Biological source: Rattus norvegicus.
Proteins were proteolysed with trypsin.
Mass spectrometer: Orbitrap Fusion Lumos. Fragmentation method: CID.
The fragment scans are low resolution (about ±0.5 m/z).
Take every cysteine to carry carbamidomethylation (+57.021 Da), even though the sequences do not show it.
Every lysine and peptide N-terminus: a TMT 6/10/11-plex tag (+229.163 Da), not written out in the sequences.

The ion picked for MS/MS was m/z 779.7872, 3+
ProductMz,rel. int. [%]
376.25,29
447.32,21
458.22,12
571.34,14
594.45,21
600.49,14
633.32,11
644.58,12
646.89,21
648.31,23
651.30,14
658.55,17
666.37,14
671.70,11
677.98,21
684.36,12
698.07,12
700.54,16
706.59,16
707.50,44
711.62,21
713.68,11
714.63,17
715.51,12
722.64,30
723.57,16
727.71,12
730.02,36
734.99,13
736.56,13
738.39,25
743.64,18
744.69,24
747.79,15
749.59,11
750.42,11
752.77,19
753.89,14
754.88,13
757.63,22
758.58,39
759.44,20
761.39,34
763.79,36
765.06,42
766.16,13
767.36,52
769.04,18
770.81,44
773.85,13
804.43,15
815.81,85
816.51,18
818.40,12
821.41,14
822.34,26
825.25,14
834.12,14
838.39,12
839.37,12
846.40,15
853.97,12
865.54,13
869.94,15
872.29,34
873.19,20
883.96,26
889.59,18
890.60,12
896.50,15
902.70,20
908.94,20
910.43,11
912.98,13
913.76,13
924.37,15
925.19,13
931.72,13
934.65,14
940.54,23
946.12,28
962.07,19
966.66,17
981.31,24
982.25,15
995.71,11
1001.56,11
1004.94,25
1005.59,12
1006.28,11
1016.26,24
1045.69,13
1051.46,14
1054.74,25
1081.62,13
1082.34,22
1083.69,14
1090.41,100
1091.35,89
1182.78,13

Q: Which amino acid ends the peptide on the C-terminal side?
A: Lysine, K.

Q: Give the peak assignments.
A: y1 +K 376.25; y2 +A 447.32; y3 +F 594.45; y4 +L 707.50; y5 +D 822.34; y7²⁺ +LK 646.89; y8²⁺ +E 711.62; y11²⁺ +SEE 883.96; y12²⁺ +L 940.54; b2 +VE 458.22; b3 +L 571.34; b9²⁺ 758.58; b10²⁺ +D 815.81; b11²⁺ +L 872.29; b12²⁺ +F 946.12

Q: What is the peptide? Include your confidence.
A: VELSEEELKDLFAK (0.99)

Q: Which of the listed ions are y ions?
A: y1, y2, y3, y4, y5, y7, y8, y11 and y12.